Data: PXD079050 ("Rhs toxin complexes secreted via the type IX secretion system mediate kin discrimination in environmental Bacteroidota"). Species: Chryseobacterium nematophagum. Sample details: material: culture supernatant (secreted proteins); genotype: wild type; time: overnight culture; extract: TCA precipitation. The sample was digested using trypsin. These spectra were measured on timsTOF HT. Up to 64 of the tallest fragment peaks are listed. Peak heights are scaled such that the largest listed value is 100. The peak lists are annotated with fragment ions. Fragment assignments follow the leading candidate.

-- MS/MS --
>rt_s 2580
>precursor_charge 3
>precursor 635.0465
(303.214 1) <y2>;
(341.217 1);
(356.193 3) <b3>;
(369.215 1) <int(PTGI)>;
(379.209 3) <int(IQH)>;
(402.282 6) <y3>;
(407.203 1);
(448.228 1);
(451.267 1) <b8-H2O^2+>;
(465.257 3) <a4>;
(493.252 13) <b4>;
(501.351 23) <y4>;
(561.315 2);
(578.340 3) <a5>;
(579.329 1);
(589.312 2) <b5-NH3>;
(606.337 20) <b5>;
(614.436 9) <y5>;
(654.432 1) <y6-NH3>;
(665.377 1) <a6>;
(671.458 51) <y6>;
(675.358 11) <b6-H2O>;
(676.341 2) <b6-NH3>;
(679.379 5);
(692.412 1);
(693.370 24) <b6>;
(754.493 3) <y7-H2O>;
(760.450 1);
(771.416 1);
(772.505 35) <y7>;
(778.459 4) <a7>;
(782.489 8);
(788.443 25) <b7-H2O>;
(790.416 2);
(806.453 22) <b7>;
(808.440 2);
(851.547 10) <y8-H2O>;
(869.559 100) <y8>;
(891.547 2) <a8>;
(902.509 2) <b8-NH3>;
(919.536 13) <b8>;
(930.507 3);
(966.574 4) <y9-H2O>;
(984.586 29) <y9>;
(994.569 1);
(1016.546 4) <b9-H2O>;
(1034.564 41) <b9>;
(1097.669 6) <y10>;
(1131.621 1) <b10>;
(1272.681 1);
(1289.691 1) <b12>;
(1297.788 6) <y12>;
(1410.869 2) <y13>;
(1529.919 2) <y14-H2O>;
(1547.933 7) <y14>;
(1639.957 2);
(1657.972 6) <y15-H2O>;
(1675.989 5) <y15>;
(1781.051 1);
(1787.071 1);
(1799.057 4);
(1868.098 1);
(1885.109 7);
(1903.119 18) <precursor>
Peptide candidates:
* NIQHISIIDPTGIVVKR 0.90
* NIQHLSIIDPTGIVVKR 0.05
Mods: none | Molecular formula: C85H147N25O24 | Explained intensity: 91% | Bonds covered: 14 of 16 | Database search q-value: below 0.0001 | Measured neutral mass: 1902.118 Da